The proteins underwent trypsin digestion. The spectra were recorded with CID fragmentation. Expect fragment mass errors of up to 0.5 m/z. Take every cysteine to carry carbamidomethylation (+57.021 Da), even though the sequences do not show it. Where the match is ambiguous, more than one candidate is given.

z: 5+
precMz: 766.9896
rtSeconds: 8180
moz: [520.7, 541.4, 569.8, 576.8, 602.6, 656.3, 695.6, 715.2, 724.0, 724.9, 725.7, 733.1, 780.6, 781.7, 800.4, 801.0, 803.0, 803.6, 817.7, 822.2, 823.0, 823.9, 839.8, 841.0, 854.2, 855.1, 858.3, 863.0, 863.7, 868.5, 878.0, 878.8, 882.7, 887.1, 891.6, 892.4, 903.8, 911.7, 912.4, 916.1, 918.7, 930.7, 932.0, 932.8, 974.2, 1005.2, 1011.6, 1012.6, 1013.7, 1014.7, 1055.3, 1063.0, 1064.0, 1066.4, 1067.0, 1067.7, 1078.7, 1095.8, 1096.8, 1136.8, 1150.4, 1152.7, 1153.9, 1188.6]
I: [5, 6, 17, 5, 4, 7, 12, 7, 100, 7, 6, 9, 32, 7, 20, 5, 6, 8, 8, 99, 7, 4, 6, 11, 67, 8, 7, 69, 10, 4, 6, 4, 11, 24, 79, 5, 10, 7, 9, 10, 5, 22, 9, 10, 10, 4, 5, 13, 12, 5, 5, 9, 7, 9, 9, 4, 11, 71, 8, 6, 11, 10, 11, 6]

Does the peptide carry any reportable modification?
Yes, modified as follows: a heavy SILAC label on K14, a heavy SILAC label on K24 and a heavy SILAC label on R34.

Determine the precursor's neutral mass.
Computed: 3829.912 Da. Method: (m/z − 1.00728) × 5.

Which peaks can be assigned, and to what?
541.4 is y5, 656.3 is y6, 695.6 is y12 2+ or y18 3+, 724.0 is y13 2+, 780.6 is y14 2+, 803.6 is y7, 854.2 is y15 2+, 912.4 is b8, 932.0 is b17 2+, 974.2 is y26 3+, 1063.0 is b19 2+, 1095.8 is y29 3+, 1152.7 is y10

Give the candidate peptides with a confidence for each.
LGVNYSYDDATLLK[+8.0142]DADYVFLGTK[+8.0142]PHDFDALATR[+10.0083] (confident)